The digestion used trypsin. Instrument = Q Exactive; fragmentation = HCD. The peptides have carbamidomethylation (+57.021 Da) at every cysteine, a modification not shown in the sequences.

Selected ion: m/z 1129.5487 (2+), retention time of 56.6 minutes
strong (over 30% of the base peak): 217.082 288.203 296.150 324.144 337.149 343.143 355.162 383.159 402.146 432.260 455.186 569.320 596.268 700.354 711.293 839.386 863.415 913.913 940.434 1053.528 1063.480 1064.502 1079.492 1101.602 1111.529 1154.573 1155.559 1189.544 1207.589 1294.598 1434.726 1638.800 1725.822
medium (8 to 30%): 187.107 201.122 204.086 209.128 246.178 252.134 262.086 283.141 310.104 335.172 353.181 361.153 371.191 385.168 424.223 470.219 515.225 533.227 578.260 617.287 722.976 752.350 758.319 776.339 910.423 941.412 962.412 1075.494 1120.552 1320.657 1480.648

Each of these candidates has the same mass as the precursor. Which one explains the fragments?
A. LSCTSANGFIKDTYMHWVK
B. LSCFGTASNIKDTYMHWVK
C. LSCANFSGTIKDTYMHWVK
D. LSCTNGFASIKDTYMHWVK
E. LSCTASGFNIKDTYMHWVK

Choice E, LSCTASGFNIKDTYMHWVK. Match counts for b and y ions: 13 for A, 13 for B, 12 for C, 12 for D and 15 for E.

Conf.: 99%
Ion assignments: y2 at 246.178 | y3 at 432.260 | y4 at 569.320 | y5 at 700.354 | y6 at 863.415 | y8 at 1079.492 | y9 at 1207.589 | y10 at 1320.657 | y11 at 1434.726 | y13 at 1638.800 | y14 at 1725.822 | b2 at 201.122 | b3 at 361.153 | b5 at 533.227 | b12 at 1294.598 | b16++ at 913.913 | y18-NH3++ at 1064.502 | b3-H2O at 343.143 | b5-H2O at 515.225 | p-H2O++ at 1120.552 | internal MHW at 455.186